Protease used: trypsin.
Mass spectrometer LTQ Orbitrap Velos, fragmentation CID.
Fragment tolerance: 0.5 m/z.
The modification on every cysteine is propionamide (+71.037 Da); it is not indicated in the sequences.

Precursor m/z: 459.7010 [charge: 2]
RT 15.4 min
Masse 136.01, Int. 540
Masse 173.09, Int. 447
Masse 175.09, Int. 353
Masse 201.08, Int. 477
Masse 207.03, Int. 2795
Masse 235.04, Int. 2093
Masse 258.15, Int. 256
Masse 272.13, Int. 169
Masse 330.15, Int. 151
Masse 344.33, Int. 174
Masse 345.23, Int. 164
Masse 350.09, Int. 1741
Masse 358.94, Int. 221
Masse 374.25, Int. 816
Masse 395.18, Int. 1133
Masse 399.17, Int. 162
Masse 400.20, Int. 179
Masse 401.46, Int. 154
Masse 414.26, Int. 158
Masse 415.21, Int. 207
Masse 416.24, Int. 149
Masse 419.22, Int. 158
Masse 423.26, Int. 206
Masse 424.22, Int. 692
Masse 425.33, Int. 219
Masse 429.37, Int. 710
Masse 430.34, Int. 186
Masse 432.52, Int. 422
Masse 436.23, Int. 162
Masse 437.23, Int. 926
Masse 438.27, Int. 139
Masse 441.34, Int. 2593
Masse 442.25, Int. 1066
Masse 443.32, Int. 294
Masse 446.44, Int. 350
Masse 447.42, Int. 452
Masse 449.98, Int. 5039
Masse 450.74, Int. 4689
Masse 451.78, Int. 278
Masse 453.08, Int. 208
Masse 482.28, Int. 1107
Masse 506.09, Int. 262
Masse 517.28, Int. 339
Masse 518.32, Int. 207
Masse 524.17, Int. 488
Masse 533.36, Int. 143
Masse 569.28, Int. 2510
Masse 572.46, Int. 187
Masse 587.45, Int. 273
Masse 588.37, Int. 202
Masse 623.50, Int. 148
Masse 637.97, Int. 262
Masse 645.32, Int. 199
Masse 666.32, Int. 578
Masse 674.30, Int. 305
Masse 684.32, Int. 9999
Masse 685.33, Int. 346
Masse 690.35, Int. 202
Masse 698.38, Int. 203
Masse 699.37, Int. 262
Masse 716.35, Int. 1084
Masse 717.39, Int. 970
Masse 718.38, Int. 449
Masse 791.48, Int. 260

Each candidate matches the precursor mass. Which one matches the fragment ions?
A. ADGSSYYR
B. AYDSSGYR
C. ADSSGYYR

Answer: B
The b and y ions that match come to 3 for A, 10 for B and 3 for C.

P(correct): 99%
Fragment annotation: 136.01 (imm. Y), 175.09 (y1), 207.03 (a2), 235.04 (b2), 350.09 (b3), 395.18 (y3), 424.22 (y7++), 437.23 (b4), 438.27 (b4 isotope), 482.28 (y4), 506.09 (b5-H2O), 524.17 (b5), 569.28 (y5), 666.32 (y6-H2O), 684.32 (y6), 685.33 (y6 isotope), 716.35 (a7)